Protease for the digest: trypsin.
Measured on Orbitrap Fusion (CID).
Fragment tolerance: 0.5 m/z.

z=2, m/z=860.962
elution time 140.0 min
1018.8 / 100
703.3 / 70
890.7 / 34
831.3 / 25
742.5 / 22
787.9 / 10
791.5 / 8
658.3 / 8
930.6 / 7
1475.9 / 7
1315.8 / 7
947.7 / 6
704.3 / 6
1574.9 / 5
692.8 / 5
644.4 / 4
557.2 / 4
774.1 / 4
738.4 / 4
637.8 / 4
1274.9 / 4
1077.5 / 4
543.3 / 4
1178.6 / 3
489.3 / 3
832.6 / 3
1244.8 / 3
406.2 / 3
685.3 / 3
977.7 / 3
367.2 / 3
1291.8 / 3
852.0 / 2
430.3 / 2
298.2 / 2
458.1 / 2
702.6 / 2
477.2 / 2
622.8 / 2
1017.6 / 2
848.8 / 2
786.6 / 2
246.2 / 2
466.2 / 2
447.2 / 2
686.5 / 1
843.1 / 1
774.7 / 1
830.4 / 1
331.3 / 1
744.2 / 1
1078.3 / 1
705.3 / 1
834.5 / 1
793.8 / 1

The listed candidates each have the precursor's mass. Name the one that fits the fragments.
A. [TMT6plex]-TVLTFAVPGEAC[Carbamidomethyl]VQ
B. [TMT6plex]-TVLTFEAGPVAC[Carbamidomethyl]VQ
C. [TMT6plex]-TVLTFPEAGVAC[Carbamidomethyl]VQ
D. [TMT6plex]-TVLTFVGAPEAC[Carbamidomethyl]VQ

The answer is D. Tally of matched b and y ions: 16 for A, 16 for B, 18 for C and 22 for D.

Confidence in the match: very high, 99%
Annotated peaks: y(2) at 246.2, b(1) at 331.3, y(3) at 406.2, b(2) at 430.3, y(4) at 477.2, b(3) at 543.3, b(4) at 644.4, y(6)-H2O at 685.3, y(6) at 703.3, y(6) isotope at 704.3, b(5) at 791.5, y(8) at 831.3, precursor-H2O++ at 852.0, b(6) at 890.7, b(7) at 947.7, b(8) at 1018.8, y(10) at 1077.5, y(10) isotope at 1078.3, y(11) at 1178.6, b(10) at 1244.8, y(12) at 1291.8, b(11) at 1315.8, b(12) at 1475.9, b(13) at 1574.9